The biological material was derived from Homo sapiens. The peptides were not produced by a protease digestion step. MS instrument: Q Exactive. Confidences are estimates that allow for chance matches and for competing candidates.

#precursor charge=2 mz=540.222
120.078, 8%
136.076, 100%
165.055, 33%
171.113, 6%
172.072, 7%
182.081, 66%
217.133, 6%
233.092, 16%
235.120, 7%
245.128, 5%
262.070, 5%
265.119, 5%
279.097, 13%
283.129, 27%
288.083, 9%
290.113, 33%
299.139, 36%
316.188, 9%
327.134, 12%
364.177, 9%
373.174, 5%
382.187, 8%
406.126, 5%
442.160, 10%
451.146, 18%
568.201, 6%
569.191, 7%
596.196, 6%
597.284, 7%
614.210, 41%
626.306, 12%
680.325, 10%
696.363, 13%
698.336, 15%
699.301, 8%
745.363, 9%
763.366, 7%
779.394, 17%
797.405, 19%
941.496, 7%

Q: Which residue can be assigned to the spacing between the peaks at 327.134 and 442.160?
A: Between the peaks lies a gap of 115.026, matching aspartate (D), for which the residue mass is 115.027.

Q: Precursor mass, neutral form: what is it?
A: 1078.429 Da. Working: subtract the proton mass 1.00728 from the m/z, then multiply by 2.

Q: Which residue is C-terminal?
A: Y, tyrosine.

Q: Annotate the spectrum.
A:
* 136.076 = imm. Y
* 171.113 = int IG
* 172.072 = int GN
* 182.081 = y1
* 279.097 = y2-NH3
* 288.083 = int DGD
* 299.139 = a2
* 327.134 = b2
* 442.160 = b3
* 451.146 = int YDGD
* 596.196 = b5-H2O
* 614.210 = b5

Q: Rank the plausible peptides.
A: YYDGDIGNY [strong, 90%]; YDGDIGNYY [very weak, 10%]

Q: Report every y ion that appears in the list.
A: y1.

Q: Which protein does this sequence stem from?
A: Histone deacetylase 2 (HDAC2, Q92769), residues 15 to 23.